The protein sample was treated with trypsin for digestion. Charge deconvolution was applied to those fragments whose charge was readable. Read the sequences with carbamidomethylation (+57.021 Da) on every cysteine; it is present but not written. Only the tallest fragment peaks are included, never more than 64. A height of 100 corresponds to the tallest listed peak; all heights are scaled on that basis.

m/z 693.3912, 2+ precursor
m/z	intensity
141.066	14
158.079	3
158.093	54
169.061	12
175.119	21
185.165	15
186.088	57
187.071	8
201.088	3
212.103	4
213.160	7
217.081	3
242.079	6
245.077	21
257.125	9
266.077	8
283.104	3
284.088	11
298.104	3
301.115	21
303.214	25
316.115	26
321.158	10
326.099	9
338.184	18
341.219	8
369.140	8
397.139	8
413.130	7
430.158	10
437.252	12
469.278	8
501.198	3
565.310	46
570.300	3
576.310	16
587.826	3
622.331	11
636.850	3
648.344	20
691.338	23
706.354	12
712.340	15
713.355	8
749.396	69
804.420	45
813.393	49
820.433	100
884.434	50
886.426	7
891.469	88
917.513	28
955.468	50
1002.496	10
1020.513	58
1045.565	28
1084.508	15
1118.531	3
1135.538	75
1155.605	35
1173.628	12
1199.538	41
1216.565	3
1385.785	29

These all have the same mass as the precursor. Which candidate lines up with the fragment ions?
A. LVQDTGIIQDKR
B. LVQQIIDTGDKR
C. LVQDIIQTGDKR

B: LVQQIIDTGDKR. The counts of b and y ions that match are 7 for A, 12 for B and 8 for C.

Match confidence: 99%
What each peak is:
158.093,y1-NH3
804.420,y7
1155.605,y10-H2O
1385.785,parent
917.513,y8
1045.565,y9
303.214,y2
691.338,y6
175.119,y1
576.310,y5
185.165,a2
1173.628,y10
341.219,b3
469.278,b4
213.160,b2
636.850,y11(2+)